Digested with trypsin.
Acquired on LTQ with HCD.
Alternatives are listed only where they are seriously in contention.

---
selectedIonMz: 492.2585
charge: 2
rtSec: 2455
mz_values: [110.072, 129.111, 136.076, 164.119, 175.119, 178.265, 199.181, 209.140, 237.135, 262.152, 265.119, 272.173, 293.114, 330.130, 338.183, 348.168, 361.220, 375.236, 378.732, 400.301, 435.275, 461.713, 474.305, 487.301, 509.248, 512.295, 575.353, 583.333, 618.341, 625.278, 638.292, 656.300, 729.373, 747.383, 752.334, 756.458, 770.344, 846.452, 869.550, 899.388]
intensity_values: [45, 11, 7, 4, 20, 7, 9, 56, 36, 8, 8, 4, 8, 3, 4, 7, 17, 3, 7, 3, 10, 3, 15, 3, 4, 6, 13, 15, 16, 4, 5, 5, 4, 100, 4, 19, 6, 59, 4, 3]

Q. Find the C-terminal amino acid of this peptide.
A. That is arginine (R).

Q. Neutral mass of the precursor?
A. That works out to 982.502 Da: (m/z − 1.00728) × 2.

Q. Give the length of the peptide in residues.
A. Residues: 8.

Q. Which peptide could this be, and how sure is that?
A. HVEMQIAR (99%)

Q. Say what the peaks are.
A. {"y6": 747.383, "y7": 846.452, "a2": 209.140, "Imm-H": 110.072, "b2": 237.135, "y1": 175.119, "y5": 618.341, "b3-H2O": 348.168, "y6-H2O": 729.373, "b5": 625.278, "a3": 338.183, "y4": 487.301}
Probably co-isolated: EGRPSENETLVSR/3 at m/z 491.92, with y2 262.152, y3 361.220, y4 474.305, y5 575.353, b6 656.300, b7 770.344, b8 899.388